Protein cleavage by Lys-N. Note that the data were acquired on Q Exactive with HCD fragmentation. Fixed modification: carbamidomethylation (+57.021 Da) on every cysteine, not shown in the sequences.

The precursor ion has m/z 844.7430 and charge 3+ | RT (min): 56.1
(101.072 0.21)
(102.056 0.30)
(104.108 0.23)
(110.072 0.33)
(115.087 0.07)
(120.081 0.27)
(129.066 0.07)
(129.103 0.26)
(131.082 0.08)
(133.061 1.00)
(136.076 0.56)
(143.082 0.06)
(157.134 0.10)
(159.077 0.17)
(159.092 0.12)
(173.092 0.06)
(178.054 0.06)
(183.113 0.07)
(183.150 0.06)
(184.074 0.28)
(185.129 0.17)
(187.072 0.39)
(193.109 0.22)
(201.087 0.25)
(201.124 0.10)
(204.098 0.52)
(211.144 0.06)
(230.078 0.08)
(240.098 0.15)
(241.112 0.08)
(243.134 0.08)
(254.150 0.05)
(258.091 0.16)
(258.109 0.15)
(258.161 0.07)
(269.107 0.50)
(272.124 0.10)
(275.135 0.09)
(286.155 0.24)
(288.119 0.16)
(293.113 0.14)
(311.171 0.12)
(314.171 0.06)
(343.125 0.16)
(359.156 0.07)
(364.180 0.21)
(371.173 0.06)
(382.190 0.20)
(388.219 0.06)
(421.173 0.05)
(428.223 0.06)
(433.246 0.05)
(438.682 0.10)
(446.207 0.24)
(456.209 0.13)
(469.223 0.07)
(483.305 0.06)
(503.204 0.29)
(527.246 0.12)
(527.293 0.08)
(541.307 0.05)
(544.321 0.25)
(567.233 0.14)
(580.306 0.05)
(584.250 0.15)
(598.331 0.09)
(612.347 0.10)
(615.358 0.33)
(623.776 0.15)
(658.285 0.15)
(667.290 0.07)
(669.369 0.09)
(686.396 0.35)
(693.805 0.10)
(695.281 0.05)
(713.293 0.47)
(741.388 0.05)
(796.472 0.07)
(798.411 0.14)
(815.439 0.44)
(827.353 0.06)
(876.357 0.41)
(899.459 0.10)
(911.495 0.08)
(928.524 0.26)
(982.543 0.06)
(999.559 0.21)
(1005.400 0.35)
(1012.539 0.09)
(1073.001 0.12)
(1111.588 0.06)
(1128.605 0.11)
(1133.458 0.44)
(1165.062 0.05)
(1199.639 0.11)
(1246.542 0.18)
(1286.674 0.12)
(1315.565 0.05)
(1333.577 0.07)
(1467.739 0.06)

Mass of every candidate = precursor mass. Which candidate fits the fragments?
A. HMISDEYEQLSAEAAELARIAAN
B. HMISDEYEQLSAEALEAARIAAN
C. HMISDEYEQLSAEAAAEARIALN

The answer is B.

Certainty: secure
Peak annotations:
m/z 101.07: imm. Q
m/z 102.06: imm. E
m/z 110.07: imm. H
m/z 115.09: internal AA-CO
m/z 131.08: internal SA-CO
m/z 133.06: y1
m/z 136.08: imm. Y
m/z 143.08: internal AA
m/z 157.13: internal AL-CO
m/z 159.08: internal SA
m/z 173.09: internal AE-CO
m/z 183.11: internal IS-H2O
m/z 185.13: internal AL
m/z 187.07: y2-NH3
m/z 201.09: internal AE
m/z 201.12: internal IS
m/z 204.10: y2
m/z 241.11: a2
m/z 243.13: internal LE
m/z 258.11: y3-NH3
m/z 269.11: b2
m/z 272.12: internal AEA
m/z 275.14: y3
m/z 288.12: internal SAE
m/z 293.11: internal EY
m/z 314.17: internal EAL
m/z 359.16: internal SAEA
m/z 364.18: b3-H2O
m/z 382.19: b3
m/z 388.22: y4
m/z 421.17: internal YEQ
m/z 428.22: internal EAAR
m/z 438.68: b7++
m/z 469.22: b4
m/z 503.20: b8++
m/z 527.29: y5-NH3
m/z 544.32: y5
m/z 567.23: b9++
m/z 584.25: b5
m/z 598.33: y6-NH3
m/z 615.36: y6
m/z 623.78: b10++
m/z 658.29: b11-H2O++
m/z 667.29: b11++
m/z 669.37: y7-NH3
m/z 686.40: y7
m/z 693.81: b12-H2O++
m/z 695.28: b6-H2O
m/z 713.29: b6
m/z 798.41: y8-NH3
m/z 815.44: y8
m/z 876.36: b7
m/z 911.50: y9-NH3
m/z 928.52: y9
m/z 999.56: y10
m/z 1005.40: b8
m/z 1073.00: b19++
m/z 1128.61: y11
m/z 1133.46: b9
m/z 1165.06: b21++
m/z 1199.64: y12
m/z 1246.54: b10
m/z 1286.67: y13
m/z 1315.57: b11-H2O
m/z 1333.58: b11